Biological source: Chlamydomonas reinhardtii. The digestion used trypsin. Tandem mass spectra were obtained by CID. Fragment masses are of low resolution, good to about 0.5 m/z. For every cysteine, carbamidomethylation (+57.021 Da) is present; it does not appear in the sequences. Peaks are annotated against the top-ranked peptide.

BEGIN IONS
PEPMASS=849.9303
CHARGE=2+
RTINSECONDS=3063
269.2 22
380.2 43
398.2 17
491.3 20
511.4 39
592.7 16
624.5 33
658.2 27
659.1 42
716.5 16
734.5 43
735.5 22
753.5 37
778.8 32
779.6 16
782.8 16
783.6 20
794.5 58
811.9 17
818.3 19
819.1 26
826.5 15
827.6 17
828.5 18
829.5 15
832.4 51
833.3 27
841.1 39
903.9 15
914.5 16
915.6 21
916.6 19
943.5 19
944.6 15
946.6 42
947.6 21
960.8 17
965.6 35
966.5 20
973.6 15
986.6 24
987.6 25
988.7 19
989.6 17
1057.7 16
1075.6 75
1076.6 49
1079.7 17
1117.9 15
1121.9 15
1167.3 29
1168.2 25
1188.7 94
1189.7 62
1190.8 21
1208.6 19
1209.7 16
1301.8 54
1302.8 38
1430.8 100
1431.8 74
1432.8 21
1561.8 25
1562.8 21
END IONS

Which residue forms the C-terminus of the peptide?
Lysine (K)

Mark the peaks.
1430.8 -> y12, 1188.7 -> y10, 1075.6 -> y9, 1431.8 -> y12 isotope, 1189.7 -> y10 isotope, 1301.8 -> y11, 1076.6 -> y9 isotope, 734.5 -> y6, 380.2 -> b3-H2O, 946.6 -> y8, 841.1 -> prec-H2O 2+, 511.4 -> b4, 1302.8 -> y11 isotope, 753.5 -> b6, 965.6 -> b8, 624.5 -> b5, 1561.8 -> y13, 269.2 -> b2, 1562.8 -> y13 isotope, 966.5 -> b8 isotope, 491.3 -> y4, 1208.6 -> b10, 398.2 -> b3, 1079.7 -> b9, 1209.7 -> b10 isotope, 1057.7 -> y9-H2O

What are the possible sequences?
HMEIIEVINEGWTK
Match confidence: almost certain, 99%

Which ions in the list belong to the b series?
b2, b3, b4, b5, b6, b8, b9 and b10.

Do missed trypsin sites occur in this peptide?
None present.